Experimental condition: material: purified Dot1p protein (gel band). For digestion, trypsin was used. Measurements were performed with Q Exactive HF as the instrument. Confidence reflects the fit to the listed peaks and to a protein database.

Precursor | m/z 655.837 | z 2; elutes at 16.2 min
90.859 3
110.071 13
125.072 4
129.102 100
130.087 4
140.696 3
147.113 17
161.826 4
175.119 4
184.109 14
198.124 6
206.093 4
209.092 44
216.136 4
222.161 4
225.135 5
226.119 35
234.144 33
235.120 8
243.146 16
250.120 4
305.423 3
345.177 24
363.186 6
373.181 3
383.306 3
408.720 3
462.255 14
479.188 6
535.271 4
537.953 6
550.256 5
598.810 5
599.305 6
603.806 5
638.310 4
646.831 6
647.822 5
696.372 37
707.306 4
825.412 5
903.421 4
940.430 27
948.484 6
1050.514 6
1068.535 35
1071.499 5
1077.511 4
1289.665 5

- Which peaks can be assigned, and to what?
  147.113 y1 +K | 234.144 y2 +S | 363.186 y3 +E | 462.255 y4 +V | 599.305 y5 +H | 696.372 y6 +P | 825.412 y7 +E | 940.430 y8 +D | 1068.535 y9 +K | 598.810 y10++ +K | 243.146 b2 +NK | 948.484 b8 | 1077.511 b9 +E | 129.102 y1-H2O | 130.087 y1-NH3 | 216.136 y2-H2O | 345.177 y3-H2O | 1050.514 y9-H2O | 225.135 b2-H2O | 226.119 b2-NH3 | 646.831 prec-H2O++ | 235.120 internal PH | 479.188 internal DEPH | 110.071 H immonium

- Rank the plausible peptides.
  #1 NKKDEPHVESK: secure, 99%

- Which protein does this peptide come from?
  Putative transcription factor SEF1 (SEF1, P34228), residues 543 to 553.

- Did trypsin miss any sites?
  Missed cleavage count: 2; located after K2 and K3.

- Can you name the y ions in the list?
  y1, y2, y3, y4, y5, y6, y7, y8, y9 and y10.